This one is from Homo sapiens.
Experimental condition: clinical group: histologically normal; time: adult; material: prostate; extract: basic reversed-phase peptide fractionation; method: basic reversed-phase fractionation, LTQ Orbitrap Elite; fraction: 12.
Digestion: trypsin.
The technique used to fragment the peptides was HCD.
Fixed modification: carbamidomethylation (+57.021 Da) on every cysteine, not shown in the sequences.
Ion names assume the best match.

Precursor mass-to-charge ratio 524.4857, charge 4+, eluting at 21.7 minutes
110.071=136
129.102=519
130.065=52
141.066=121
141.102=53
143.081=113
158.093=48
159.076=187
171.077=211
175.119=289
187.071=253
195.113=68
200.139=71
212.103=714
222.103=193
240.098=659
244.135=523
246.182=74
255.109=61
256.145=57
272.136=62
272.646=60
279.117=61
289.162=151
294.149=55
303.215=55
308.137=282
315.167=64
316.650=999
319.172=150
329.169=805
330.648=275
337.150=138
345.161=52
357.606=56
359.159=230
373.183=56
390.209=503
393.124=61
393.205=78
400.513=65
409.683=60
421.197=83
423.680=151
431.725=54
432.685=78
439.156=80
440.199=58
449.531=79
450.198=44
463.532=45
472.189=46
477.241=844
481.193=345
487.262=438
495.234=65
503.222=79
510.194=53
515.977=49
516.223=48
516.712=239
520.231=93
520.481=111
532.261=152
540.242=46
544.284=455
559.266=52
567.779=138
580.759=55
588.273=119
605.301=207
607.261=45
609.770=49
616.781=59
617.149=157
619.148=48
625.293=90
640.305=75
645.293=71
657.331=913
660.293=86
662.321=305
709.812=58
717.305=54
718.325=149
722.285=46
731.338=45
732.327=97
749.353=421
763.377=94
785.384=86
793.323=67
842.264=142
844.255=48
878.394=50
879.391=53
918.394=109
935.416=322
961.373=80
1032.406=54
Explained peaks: 175.119 y1 +R | 289.162 y2 +N | 390.209 y3 +T | 477.241 y4 +S | 605.301 y5 +Q | 662.321 y6 +G | 749.353 y7 +S | 878.394 y8 +E | 935.416 y9 +G | 532.261 y10²⁺ +K | 567.779 y11²⁺ +A | 961.373 b8 | 481.193 b8²⁺ | 516.712 b9²⁺ +A | 580.759 b10²⁺ +K | 449.531 b12³⁺ +GE | 717.305 b13²⁺ +S | 158.093 y1-NH3 | 272.136 y2-NH3 | 373.183 y3-NH3 | 588.273 y5-NH3 | 294.149 y5-H2O²⁺ | 645.293 y6-NH3 | 731.338 y7-H2O | 732.327 y7-NH3 | 918.394 y9-NH3 | 559.266 y11-NH3²⁺ | 472.189 b8-H2O²⁺ | 520.231 parent-NH3⁴⁺ | 315.167 int KGE | 421.197 int PWH | 607.261 int PWHGE | 110.071 Imm-H | 520.481 parent-NH3⁴⁺+i | 879.391 y8+i
Suggested sequence: [Gln->pyro-Glu]-QEPWHGENAKGESGQSTNR (prob. 99%)
PTMs: cyclisation to pyroglutamate on the N-terminus
Elemental formula: C86H127N29O33
Monoisotopic mass: 2093.9151 Da
Bonds covered: 11 of 18
Protein's organism: Homo sapiens
Precursor neutral mass: 2093.914 Da
Stretches of unproven order: Q1-N8